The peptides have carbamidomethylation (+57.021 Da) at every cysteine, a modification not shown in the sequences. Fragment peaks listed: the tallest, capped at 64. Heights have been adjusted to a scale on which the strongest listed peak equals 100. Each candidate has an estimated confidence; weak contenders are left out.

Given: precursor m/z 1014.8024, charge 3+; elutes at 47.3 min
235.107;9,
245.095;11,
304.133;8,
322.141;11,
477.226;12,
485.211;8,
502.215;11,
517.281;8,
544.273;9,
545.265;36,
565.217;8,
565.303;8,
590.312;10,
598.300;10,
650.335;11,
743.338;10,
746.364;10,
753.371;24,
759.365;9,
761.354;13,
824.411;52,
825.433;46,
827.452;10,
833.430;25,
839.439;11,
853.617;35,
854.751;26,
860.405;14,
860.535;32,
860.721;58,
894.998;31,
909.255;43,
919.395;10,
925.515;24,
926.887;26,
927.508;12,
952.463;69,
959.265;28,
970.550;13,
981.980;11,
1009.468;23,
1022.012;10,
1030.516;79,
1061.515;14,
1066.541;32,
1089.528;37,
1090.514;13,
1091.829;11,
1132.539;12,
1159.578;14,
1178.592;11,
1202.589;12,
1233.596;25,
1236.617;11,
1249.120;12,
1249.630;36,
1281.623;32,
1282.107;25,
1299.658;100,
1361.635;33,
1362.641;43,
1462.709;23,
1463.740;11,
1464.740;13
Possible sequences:
* AYSCPM(ox)WAPHSYLYPLHQAYLAACR, probability 99%
Mods: oxidation on M6 | Precursor mass error: +2.6 ppm | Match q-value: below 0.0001 | Neutral mass: 3041.385 Da | Order not fixed by the main ion series: A1-Y2, C4-A8, H10-L13, A22-R25
Peak identities:
235.107;9 b2,
245.095;11 n/a,
304.133;8 b3-H2O,
322.141;11 b3,
477.226;12 y4,
485.211;8 int(PHSY),
502.215;11 int(PM(ox)WA),
517.281;8 n/a,
544.273;9 n/a,
545.265;36 y9++,
565.217;8 n/a,
565.303;8 n/a,
590.312;10 y5,
598.300;10 int(PHSYL),
650.335;11 y11++,
743.338;10 n/a,
746.364;10 n/a,
753.371;24 y6,
759.365;9 n/a,
761.354;13 n/a,
824.411;52 y7,
825.433;46 n/a,
827.452;10 n/a,
833.430;25 n/a,
839.439;11 n/a,
853.617;35 n/a,
854.751;26 n/a,
860.405;14 n/a,
860.535;32 n/a,
860.721;58 n/a,
894.998;31 n/a,
909.255;43 n/a,
919.395;10 n/a,
925.515;24 n/a,
926.887;26 n/a,
927.508;12 n/a,
952.463;69 y8,
959.265;28 n/a,
970.550;13 n/a,
981.980;11 y16++,
1009.468;23 n/a,
1022.012;10 y17-NH3++,
1030.516;79 y17++,
1061.515;14 n/a,
1066.541;32 n/a,
1089.528;37 y9,
1090.514;13 n/a,
1091.829;11 n/a,
1132.539;12 n/a,
1159.578;14 n/a,
1178.592;11 n/a,
1202.589;12 y10,
1233.596;25 n/a,
1236.617;11 n/a,
1249.120;12 n/a,
1249.630;36 n/a,
1281.623;32 n/a,
1282.107;25 n/a,
1299.658;100 y11,
1361.635;33 n/a,
1362.641;43 n/a,
1462.709;23 y12,
1463.740;11 n/a,
1464.740;13 n/a

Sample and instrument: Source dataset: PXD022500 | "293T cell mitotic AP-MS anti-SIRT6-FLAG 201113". This sample is of Homo sapiens origin. Sample details: strain: HEK293T; material: cells; treatment: paclitaxel (mitotic arrest); time: mitosis; medium: DMEM with 10% fetal bovine serum; extract: anti-FLAG immunoprecipitation, in-gel digest. Digestion of the proteins employed trypsin. The peptide ions were fragmented by HCD; the mass spectrometer was Q Exactive HF.